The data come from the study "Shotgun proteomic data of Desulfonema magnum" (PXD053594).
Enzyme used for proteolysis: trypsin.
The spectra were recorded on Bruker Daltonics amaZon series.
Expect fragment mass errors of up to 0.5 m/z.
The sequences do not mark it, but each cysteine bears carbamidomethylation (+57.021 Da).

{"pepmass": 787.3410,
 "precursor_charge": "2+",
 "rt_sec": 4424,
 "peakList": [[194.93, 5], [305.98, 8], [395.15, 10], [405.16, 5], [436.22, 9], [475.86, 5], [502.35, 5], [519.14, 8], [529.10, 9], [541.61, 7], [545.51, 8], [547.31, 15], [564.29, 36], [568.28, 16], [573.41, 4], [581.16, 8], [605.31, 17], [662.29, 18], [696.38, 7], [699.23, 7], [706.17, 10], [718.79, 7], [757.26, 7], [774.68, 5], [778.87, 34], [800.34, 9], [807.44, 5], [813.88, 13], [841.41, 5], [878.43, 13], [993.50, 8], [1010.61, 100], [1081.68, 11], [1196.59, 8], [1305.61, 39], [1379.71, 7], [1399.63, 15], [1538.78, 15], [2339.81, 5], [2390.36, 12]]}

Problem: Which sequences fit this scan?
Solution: HGEAWDASDMEGIR
Estimated probability: 0.99

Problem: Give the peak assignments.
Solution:
ion	m/z
y5+	605.31
y7+	807.44
y8+	878.43
y9+	993.50
y12+	1379.71
y13++	718.79
b2+	194.93
b4+	395.15
b6+	696.38
b13+	1399.63

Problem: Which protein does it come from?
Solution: C4-TRAP dicarboxylate transporter periplasmatic binding protein (dctP2, A0A975BSS9), residues 269 to 282.